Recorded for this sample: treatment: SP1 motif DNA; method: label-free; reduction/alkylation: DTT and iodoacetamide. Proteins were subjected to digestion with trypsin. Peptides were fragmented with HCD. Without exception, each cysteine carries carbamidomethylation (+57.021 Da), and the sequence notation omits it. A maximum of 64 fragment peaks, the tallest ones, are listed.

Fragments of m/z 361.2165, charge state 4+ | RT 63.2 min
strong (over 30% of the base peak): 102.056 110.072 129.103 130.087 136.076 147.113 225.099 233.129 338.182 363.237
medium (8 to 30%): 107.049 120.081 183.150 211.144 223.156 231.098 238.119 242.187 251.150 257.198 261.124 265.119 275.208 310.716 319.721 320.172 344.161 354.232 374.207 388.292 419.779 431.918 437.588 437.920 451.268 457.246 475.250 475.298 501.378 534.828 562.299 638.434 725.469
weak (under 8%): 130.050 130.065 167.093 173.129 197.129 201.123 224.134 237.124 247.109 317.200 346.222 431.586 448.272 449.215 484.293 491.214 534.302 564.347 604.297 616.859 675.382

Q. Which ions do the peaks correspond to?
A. 102.056 -> imm E | 110.072 -> imm H | 129.103 -> y1-H2O | 130.087 -> y1-NH3 | 136.076 -> imm Y | 147.113 -> y1 | 173.129 -> LS-CO internal | 183.150 -> a2 | 201.123 -> LS internal | 211.144 -> b2 | 223.156 -> HI-CO internal | 225.099 -> SH internal | 231.098 -> TE internal | 233.129 -> PY-CO internal | 237.124 -> YT-CO internal | 242.187 -> IK internal | 247.109 -> YT-H2O internal | 251.150 -> HI internal | 257.198 -> y2-H2O | 261.124 -> PY internal | 265.119 -> YT internal | 275.208 -> y2 | 319.721 -> y5^2 | 320.172 -> LSH-H2O internal | 338.182 -> LSH internal | 354.232 -> y6-H2O^2 | 363.237 -> y6^2 | 374.207 -> b3 | 388.292 -> y3 | 419.779 -> y7^2 | 451.268 -> LSHI internal | 457.246 -> b4-H2O | 475.298 -> y8-H2O^2 | 491.214 -> PYTE internal | 501.378 -> y4 | 534.828 -> y9^2 | 604.297 -> b5 | 638.434 -> y5 | 725.469 -> y6

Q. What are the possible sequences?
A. IPYTELSHIIKK (prob. 0.99)

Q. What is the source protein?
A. Histone acetyltransferase KAT2A (KAT2A, Q92830), residues 659 to 670.

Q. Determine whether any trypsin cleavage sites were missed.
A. Total missed: 1 (after K11).

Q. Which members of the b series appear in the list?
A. b2, b3 and b5.